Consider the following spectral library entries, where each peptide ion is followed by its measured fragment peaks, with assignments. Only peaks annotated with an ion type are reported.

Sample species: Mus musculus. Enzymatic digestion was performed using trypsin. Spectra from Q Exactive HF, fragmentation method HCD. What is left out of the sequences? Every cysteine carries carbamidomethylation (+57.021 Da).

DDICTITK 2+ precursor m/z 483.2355
147.113 : 19 "y1";
203.067 : 26 "a2";
215.139 : 6 "int TI";
230.150 : 7 "y2-H2O";
231.061 : 26 "b2";
244.076 : 7 "int CT-H2O";
248.161 : 33 "y2";
262.086 : 8 "int CT";
274.122 : 6 "int IC";
316.186 : 3 "int TIT";
344.146 : 5 "b3";
357.159 : 14 "int ICT-H2O";
361.244 : 10 "y3";
368.207 : 6 "y6++";
375.170 : 14 "int ICT";
462.293 : 22 "y4";
476.217 : 5 "int CTIT";
604.311 : 7 "y5-H2O";
605.300 : 3 "y5-NH3";
622.324 : 100 "y5";
735.408 : 39 "y6"
Probability: 99%

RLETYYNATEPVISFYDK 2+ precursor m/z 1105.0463
147.113 : 15 "y1";
169.134 : 10 "int PV-CO";
197.128 : 8 "int PV";
262.140 : 27 "y2";
399.235 : 11 "b3";
425.203 : 30 "y3";
572.273 : 25 "y4";
612.291 : 11 "b10-H2O++";
659.305 : 51 "y5";
772.393 : 14 "y6";
940.455 : 8 "b7";
968.511 : 47 "y8";
1011.491 : 12 "b8";
1096.042 : 18 "precursor-H2O++";
1096.533 : 30 "precursor-NH3++";
1112.540 : 15 "b9";
1213.588 : 10 "a10";
1241.584 : 100 "b10";
1437.697 : 23 "b12";
1522.794 : 14 "a13";
1550.788 : 44 "b13";
1637.821 : 9 "b14";
1784.889 : 20 "b15";
1947.963 : 10 "b16";
2062.964 : 11 "b17"
Probability: 99%

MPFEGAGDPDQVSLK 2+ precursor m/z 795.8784
147.113 : 12 "y1";
201.106 : 22 "a2";
217.133 : 28 "int PF-CO";
229.101 : 13 "b2";
245.129 : 17 "int PF";
249.123 : 9 "int FE-CO";
260.197 : 8 "y2";
277.118 : 6 "int FE";
341.147 : 10 "int PDQ";
347.230 : 22 "y3";
374.172 : 35 "int PFE";
376.169 : 38 "b3";
446.296 : 8 "y4";
477.218 : 7 "a4";
505.211 : 17 "b4";
562.233 : 6 "b5";
574.356 : 14 "y5";
721.357 : 5 "y14-H2O++";
730.356 : 21 "y14++";
730.861 : 24 "y14++ 13C";
786.437 : 100 "y7";
805.319 : 30 "b8";
901.461 : 9 "y8";
958.488 : 27 "y9";
1029.518 : 9 "y10";
1086.543 : 60 "y11";
1198.567 : 6 "y12-NH3";
1215.588 : 37 "y12";
1362.661 : 30 "y13"
Probability: 99%